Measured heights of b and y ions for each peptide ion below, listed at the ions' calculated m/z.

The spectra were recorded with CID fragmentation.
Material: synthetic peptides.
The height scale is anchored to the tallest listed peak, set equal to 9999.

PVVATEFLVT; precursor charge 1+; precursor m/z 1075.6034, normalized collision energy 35
367.234=100 "b4"
468.282=200 "b5"
597.324=500 "b6"
744.393=1200 "b7"
780.414=200 "y7"
857.477=5800 "b8"
956.545=9999 "b9"

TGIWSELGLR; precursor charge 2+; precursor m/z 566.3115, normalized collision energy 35
175.119=300 "y1"
272.160=1500 "b3"
288.203=500 "y2"
345.224=2099 "y3"
430.735=1200 "y7^2"
458.240=3401 "b4"
487.277=1899 "y8^2"
545.272=700 "b5"
587.351=1600 "y5"
674.314=6899 "b6"
787.398=1100 "b7"
844.420=300 "b8"
860.462=9999 "y7"
957.504=600 "b9"
973.547=300 "y8"
1030.568=100 "y9"

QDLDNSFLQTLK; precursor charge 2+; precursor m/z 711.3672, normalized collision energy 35
260.197=769 "y2"
357.177=256 "b3"
361.245=5898 "y3"
472.204=2307 "b4"
489.303=6923 "y4"
533.282=1794 "y9^2"
586.247=1794 "b5"
589.824=4614 "y10^2"
602.387=8461 "y5"
647.338=3332 "y11^2"
673.279=1794 "b6"
749.456=7948 "y6"
820.347=1025 "b7"
836.488=9999 "y7"
933.431=2051 "b8"
950.531=6664 "y8"
1061.490=1794 "b9"
1065.557=1794 "y9"
1162.537=769 "b10"
1178.642=256 "y10"
1275.622=1794 "b11"

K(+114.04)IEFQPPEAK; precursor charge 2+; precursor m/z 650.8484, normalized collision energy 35
218.150=400 "y2"
271.153=200 "y5^2"
356.229=1700 "b2"
444.245=800 "y4"
473.237=200 "y8^2"
477.756=100 "b7^2"
485.272=1999 "b3"
529.779=300 "y9^2"
541.298=9999 "y5"
542.277=1500 "b8^2"
577.796=300 "b9^2"
632.340=2199 "b4"
669.357=600 "y6"
760.399=6601 "b5"
816.425=3100 "y7"
857.452=500 "b6"
945.468=7099 "y8"
1058.552=500 "y9"
1083.547=900 "b8"
1154.584=700 "b9"

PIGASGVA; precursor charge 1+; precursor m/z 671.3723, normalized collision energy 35
211.144=200 "b2"
268.166=800 "b3"
333.177=200 "y4"
339.203=1500 "b4"
404.214=200 "y5"
426.235=1800 "b5"
461.235=1100 "y6"
483.256=1700 "b6"
574.320=300 "y7"
582.325=9999 "b7"

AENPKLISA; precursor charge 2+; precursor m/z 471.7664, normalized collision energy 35
177.087=4499 "y2"
201.087=3899 "b2"
290.171=400 "y3"
315.130=2300 "b3"
371.727=3701 "y7^2"
383.727=300 "b7^2"
412.183=200 "b4"
427.243=4799 "b8^2"
436.248=300 "y8^2"
531.350=200 "y5"
540.278=300 "b5"
628.403=5097 "y6"
653.362=1100 "b6"
742.446=8300 "y7"
766.446=9999 "b7"
853.478=1999 "b8"

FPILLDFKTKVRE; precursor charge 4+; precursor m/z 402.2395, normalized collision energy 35
211.462=200 "y5^3"
245.128=300 "b2"
303.184=9999 "y7^3"
316.690=300 "y5^2"
341.526=300 "y8^3"
358.213=500 "b3"
379.221=400 "y9^3"
380.737=700 "y6^2"
416.915=300 "y10^3"
454.272=5097 "y7^2"
471.297=1200 "b4"
486.966=8798 "b12^3"
511.785=2600 "y8^2"
568.327=1999 "y9^2"
584.381=200 "b5"
624.869=1400 "y10^2"
632.373=100 "y5"
699.408=1100 "b6"

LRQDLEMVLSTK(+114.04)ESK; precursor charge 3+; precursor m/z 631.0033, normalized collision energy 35
234.145=900 "y2"
257.143=100 "b4^2"
270.192=300 "b2"
313.685=200 "b5^2"
353.690=300 "y5^2"
363.187=800 "y3"
378.206=300 "b6^2"
397.206=1200 "y6^2"
398.251=200 "b3"
443.726=2500 "b7^2"
453.748=2700 "y7^2"
493.260=7699 "b8^2"
503.282=800 "y8^2"
513.278=800 "b4"
549.802=2900 "b9^2"
568.803=1300 "y9^2"
593.318=4599 "b10^2"
605.325=2500 "y4"
626.362=100 "b5"
643.842=200 "b11^2"
689.866=300 "y11^2"
706.373=3300 "y5"
747.379=500 "y12^2"
755.405=2199 "b6"
764.911=1700 "b12^2"
793.405=9999 "y6"
811.409=400 "y13^2"
829.433=2099 "b13^2"
872.949=2099 "b14^2"
886.445=3701 "b7"
889.459=800 "y14^2"
906.489=6000 "y7"
985.514=4299 "b8"
1005.557=600 "y8"
1098.598=1500 "b9"
1136.598=200 "y9"
1185.630=200 "b10"
1286.677=200 "b11"

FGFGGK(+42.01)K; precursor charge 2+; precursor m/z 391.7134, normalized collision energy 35
147.113=300 "y1"
205.097=4799 "b2"
289.668=3300 "y5^2"
317.218=100 "y2"
352.166=1899 "b3"
374.240=1600 "y3"
409.187=300 "b4"
431.261=9101 "y4"
578.330=9999 "y5"
635.351=5200 "y6"
636.314=1600 "b6"